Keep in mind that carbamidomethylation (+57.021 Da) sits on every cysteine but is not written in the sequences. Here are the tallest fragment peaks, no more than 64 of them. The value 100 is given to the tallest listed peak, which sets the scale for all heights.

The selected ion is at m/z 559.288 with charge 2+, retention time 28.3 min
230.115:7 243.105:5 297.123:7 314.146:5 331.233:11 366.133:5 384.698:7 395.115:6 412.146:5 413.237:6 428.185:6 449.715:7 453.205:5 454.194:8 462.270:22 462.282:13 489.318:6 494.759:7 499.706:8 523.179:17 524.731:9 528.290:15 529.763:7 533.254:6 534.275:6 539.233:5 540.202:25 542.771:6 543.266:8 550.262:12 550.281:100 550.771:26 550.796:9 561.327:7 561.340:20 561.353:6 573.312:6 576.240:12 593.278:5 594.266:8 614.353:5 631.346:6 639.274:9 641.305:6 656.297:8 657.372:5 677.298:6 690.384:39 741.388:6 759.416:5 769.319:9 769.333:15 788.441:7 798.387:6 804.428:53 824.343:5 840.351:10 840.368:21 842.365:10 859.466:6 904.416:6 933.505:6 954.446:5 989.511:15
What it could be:
1. QGQNEVMALK | 99%
Elemental formula: C46H80N14O16S; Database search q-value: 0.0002; From protein: Vitamin B12 import ATP-binding protein BtuD (NEF87_000119, A0ABY6HMN1); Location: 29-38; Species: Candidatus Lokiarchaeum; Residues whose order the peaks leave open: G2-Q3, A8-K10
Fragment ions:
- b3-NH3, 297.123
- b3, 314.146
- y3, 331.233
- b4, 428.185
- y4, 462.270
- b5-NH3, 540.202
- prec-H2O²⁺, 550.281
- prec-NH3²⁺, 550.771
- y5, 561.340
- b6-NH3, 639.274
- b6, 656.297
- y6, 690.384
- b7-H2O, 769.333
- y7, 804.428
- b8-H2O, 840.368
- b9-NH3, 954.446
- y9, 989.511

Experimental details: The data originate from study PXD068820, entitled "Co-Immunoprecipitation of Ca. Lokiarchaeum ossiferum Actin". The analysed material came from Candidatus Lokiarchaeum ossiferum. The proteins had been digested by trypsin. Acquisition was done on timsTOF HT.